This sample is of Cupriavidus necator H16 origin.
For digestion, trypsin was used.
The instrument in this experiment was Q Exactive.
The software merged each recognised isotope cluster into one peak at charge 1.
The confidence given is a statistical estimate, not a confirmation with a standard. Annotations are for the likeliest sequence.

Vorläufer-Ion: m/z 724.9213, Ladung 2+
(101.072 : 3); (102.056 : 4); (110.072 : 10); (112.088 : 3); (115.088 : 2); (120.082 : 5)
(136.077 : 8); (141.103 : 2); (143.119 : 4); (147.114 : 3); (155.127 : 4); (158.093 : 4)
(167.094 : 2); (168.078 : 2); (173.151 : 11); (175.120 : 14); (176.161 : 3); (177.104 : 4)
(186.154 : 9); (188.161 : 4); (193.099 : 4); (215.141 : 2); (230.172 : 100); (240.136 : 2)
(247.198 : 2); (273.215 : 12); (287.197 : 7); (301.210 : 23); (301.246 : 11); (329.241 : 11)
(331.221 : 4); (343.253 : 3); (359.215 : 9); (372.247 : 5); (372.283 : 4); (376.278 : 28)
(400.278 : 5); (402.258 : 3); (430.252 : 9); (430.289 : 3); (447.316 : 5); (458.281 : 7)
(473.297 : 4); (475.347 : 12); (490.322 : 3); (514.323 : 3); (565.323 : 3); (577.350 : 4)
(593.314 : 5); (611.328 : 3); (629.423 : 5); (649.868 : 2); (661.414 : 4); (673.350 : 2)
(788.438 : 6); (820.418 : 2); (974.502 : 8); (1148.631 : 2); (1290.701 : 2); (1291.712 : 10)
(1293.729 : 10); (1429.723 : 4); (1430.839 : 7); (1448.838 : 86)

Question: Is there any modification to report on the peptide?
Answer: Yes, it has a TMT 6/10/11-plex tag on the N-terminus and a TMT 6/10/11-plex tag on K10.

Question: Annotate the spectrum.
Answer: 376.28 y1 +K(tmt), 475.35 y2 +V, 661.41 y4 +AD, 1148.63 y9, 301.21 b1 +(tmt)-A, 372.25 b2 +A, 473.30 b3 +T, 788.44 b6 +LSD, 974.50 b8 +AD, 273.22 a1, 1448.84 precursor, 230.17 intact tag

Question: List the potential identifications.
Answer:
  (tmt)-AATLSDADVK(tmt) [almost certain, 99%]

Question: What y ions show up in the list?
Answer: y1, y2, y4 and y9.

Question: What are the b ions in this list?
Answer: b1, b2, b3, b6 and b8.

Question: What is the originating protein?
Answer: Zn-dependent protease with chaperone function (htpX1, Q0K9K3), residues 58 to 67; the same sequence is also encoded elsewhere (other genes: 1).

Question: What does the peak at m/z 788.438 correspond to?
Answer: m/z 788.438 represents b6, namely the first 6 residues (AATLSD), charge 1+.